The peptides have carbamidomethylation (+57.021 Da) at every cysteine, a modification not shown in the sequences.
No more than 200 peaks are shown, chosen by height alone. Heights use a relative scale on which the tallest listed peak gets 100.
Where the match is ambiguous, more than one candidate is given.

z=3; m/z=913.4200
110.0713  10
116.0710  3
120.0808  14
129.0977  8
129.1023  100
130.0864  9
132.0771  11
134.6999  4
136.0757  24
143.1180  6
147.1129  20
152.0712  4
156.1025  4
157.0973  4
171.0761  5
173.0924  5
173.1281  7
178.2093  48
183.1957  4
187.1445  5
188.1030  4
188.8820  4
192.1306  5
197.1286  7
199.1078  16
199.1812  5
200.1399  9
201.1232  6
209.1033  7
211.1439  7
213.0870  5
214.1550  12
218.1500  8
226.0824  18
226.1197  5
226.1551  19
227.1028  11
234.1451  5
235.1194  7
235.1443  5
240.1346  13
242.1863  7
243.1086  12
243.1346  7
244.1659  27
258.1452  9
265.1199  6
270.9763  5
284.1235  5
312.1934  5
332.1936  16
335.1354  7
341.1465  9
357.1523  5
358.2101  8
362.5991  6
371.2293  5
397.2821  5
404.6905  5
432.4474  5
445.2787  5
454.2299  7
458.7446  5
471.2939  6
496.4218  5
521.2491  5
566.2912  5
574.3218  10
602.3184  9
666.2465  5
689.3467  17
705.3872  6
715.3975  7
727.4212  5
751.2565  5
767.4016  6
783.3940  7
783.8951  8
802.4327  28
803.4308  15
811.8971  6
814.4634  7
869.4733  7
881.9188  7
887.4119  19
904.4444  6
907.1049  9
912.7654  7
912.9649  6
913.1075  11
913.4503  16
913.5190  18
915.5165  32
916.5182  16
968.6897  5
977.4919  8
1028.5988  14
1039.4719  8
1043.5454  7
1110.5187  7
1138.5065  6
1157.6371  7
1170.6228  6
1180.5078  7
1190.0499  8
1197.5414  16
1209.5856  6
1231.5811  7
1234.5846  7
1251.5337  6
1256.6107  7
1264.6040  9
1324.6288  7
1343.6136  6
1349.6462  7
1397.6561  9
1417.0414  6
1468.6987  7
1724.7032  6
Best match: not identified
Neutral mass: 2737.238 Da

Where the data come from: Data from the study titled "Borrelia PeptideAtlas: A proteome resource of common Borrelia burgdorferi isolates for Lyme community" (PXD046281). The analysed material came from Borreliella burgdorferi. Experimental condition: run type: fraction series; strain: B31-5A4; extract: total proteome, high pH reversed-phase fractionation; fraction: fraction 1.